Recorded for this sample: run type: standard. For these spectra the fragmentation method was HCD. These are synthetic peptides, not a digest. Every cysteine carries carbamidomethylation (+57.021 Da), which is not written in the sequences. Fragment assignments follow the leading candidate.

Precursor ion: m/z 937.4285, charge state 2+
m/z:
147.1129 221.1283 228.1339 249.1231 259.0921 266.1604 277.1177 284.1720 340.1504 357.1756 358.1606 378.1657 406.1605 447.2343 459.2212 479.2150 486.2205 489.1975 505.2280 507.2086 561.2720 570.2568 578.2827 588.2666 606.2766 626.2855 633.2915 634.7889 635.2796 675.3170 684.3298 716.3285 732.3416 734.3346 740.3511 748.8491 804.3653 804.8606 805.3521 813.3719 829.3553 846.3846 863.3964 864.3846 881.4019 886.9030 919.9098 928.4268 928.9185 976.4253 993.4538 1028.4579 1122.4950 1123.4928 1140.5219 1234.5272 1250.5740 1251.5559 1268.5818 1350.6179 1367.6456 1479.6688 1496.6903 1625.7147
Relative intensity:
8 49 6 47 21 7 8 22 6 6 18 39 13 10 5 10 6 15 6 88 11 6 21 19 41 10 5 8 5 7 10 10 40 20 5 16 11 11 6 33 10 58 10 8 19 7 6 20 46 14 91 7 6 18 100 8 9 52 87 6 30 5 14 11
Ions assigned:
147.1129 y1
284.1720 y2
447.2343 y3
561.2720 y4
675.3170 y5
732.3416 y6
846.3846 y7
993.4538 y8
1140.5219 y9
1268.5818 y10
634.7889 y10^2
1367.6456 y11
684.3298 y11^2
1496.6903 y12
748.8491 y12^2
813.3719 y13^2
886.9030 y14^2
249.1231 b2
378.1657 b3
507.2086 b4
606.2766 b5
734.3346 b6
881.4019 b7
266.1604 y2-18
829.3553 y7-17
976.4253 y8-17
1123.4928 y9-17
1251.5559 y10-17
626.2855 y10-17^2
1350.6179 y11-17
1479.6688 y12-17
804.3653 y13-18^2
804.8606 y13-17^2
489.1975 b4-18
588.2666 b5-18
716.3285 b6-18
863.3964 b7-18
221.1283 a2
479.2150 a4
578.2827 a5
928.4268 prec-18^2
928.9185 prec-17^2
228.1339 VQ internal
259.0921 EE internal
277.1177 FE internal
340.1504 EEV-18 internal
357.1756 EVQ internal
358.1606 EEV internal
406.1605 FEE internal
486.2205 EEVQ internal
505.2280 FEEV internal
ID: TFEEVQFFNGNNYHK
ID confidence: secure, 99%
Formula: C86H116N22O26
Theoretical neutral mass: 1872.8431 Da
Precursor mass error: -0.4 ppm
Share of listed intensity explained: 93%
Backbone bonds with an ion: 14 of 14
Order taken from the database: none